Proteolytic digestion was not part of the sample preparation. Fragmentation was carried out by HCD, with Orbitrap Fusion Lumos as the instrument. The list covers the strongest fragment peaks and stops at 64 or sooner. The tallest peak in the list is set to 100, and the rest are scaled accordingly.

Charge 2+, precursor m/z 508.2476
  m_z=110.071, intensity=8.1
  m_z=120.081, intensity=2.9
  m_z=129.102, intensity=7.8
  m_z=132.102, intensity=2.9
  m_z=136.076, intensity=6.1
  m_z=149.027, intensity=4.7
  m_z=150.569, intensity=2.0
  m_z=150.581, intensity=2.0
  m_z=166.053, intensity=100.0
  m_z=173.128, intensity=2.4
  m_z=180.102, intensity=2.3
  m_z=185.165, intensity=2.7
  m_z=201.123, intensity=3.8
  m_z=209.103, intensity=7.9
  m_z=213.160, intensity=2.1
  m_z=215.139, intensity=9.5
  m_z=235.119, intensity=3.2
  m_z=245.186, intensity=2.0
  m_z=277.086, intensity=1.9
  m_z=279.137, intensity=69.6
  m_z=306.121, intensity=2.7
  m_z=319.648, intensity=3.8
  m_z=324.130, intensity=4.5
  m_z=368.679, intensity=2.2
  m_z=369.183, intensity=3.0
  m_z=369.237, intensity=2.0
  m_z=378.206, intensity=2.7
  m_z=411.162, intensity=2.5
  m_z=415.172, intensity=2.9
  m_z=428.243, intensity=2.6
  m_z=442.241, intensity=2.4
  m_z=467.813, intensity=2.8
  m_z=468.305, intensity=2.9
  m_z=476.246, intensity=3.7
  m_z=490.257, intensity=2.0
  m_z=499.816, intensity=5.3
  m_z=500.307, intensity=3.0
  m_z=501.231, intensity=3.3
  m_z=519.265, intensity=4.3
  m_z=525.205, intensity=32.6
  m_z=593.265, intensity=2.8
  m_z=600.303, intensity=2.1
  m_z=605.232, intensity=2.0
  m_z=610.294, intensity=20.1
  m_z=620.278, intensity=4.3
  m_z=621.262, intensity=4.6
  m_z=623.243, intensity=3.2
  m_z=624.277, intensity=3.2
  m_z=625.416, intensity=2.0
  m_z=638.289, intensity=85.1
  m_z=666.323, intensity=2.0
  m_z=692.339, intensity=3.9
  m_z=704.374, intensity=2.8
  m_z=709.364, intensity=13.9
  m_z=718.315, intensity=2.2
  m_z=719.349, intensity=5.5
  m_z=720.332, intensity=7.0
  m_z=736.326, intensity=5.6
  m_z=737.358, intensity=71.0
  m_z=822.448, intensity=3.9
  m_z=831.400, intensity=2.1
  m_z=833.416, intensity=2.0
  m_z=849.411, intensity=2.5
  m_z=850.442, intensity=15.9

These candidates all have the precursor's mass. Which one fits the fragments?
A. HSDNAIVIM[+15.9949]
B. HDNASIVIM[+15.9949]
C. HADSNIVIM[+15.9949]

Option C, HADSNIVIM[+15.9949]. The matched b and y ions number 9 for A, 9 for B and 12 for C.

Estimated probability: 99%
Fragment assignments: imm. H = 110.07 | y1 = 166.05 | IV-28 internal = 185.17 | b2 = 209.10 | IV internal = 213.16 | y2-64 = 215.14 | y2 = 279.14 | b3-18 = 306.12 | b6(2+) = 319.65 | b3 = 324.13 | b7(2+) = 369.18 | y3 = 378.21 | b4 = 411.16 | prec-64(2+) = 476.25 | b5 = 525.21 | a6 = 610.29 | b6-18 = 620.28 | b6-17 = 621.26 | b6 = 638.29 | a7 = 709.36 | b7-18 = 719.35 | b7-17 = 720.33 | b7 = 737.36 | a8 = 822.45 | b8-17 = 833.42 | b8 = 850.44